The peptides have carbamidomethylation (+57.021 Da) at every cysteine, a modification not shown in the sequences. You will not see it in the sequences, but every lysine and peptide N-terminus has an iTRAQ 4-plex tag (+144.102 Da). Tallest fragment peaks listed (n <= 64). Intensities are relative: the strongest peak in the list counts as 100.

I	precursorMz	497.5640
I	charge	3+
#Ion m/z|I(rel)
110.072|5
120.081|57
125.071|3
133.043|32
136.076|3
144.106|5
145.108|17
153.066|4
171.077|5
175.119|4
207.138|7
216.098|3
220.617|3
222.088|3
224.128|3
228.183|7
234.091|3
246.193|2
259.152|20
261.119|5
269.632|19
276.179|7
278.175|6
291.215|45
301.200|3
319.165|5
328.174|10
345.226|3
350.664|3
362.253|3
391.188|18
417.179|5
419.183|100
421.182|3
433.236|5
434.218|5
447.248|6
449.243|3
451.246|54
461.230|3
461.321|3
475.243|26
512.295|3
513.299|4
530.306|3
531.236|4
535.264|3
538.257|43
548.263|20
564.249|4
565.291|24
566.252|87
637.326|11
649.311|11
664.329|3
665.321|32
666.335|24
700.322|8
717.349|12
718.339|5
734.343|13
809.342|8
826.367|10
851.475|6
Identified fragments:
  291.22 y1
  451.25 y2
  565.29 y3
  666.34 y4
  826.37 y5
  259.15 b1
  419.18 b2
  566.25 b3
  665.32 b4
  433.24 y2-H2O
  434.22 y2-NH3
  548.26 y3-NH3
  649.31 y4-NH3
  809.34 y5-NH3
  391.19 a2
  538.26 a3
  637.33 a4
  216.10 int. TN
  120.08 imm. F
  133.04 imm. C(cam)
  145.11 whole tag
Proposed peptide: NCFVCTNCK (0.99)
Elemental formula: C55[13C]6H99N17[15N]2O18S3; Share of listed intensity explained: 73%; Cleavages seen: 8 of 8; Protein's organism: Mus musculus; Observed mass: 1489.670 Da; Order not fixed by the main ion series: none

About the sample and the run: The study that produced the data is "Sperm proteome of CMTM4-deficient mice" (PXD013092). The sample under study is from Mus musculus. Conditions of this sample: material: sperm; itraq mix: Cmtm4 knockout and wild type. The digesting enzyme was trypsin. The instrument was Q Exactive.